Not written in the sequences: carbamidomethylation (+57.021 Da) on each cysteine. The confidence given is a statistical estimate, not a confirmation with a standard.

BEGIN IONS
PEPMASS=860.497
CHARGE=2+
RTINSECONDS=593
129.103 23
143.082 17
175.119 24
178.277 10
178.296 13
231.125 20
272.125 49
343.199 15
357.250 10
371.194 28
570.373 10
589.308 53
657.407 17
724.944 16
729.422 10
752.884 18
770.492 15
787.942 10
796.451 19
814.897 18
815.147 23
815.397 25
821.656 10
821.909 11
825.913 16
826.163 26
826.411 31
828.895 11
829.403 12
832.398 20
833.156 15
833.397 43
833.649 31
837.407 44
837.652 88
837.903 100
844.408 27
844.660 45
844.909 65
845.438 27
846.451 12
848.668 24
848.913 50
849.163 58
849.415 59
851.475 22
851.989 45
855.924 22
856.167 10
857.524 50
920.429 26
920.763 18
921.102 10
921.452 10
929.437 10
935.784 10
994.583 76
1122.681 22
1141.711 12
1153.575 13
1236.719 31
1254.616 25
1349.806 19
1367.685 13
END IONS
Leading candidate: AAEVLNKHSLSGRPLK [very high, 99%]
Chemical formula: C75H130N24O22
Calculated mass: 1718.9792 Da
Share of listed intensity explained: 27%
Protein: Heterogeneous nuclear ribonucleoprotein M (Hnrnpm, Q9D0E1)
Organism: Mus musculus
Neutral mass: 1718.979 Da
Stretches of unproven order: G12-R13, P14-K16
Annotated peaks:
y(9)+: 994.583
y(8)+: 857.524
b(3)+: 272.125
p-NH3++: 851.989
y(11)+: 1236.719
b(4)+: 371.194
y(1)-H2O+: 129.103
y(10)+: 1122.681
y(12)+: 1349.806
y(6)+: 657.407
b(2)+: 143.082
y(13)++: 724.944
a(4)+: 343.199
y(7)+: 770.492
b(8)-NH3+: 846.451
y(5)+: 570.373
y(3)+: 357.250

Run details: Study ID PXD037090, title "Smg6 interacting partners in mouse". Source organism: Mus musculus. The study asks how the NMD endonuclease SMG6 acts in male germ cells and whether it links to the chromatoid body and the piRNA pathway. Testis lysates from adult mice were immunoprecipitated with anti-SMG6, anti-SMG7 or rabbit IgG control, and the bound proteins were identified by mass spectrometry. Adult mouse testis lysate in nondenaturing buffer; IP with anti-SMG6, anti-SMG7 or rabbit IgG on Dynabeads Protein G; washed; nanoLC (C18, 30 min gradient) Orbitrap MS with HCD data-dependent acquisition. Sample details: material: chromatoid body from testis; genotype: control (Smg6 floxed, Ngn3-Cre negative); extract: DDX4 immunoprecipitation (chromatoid body isolation). The protease used was trypsin. Instrument: LTQ Orbitrap Elite; fragmentation: HCD.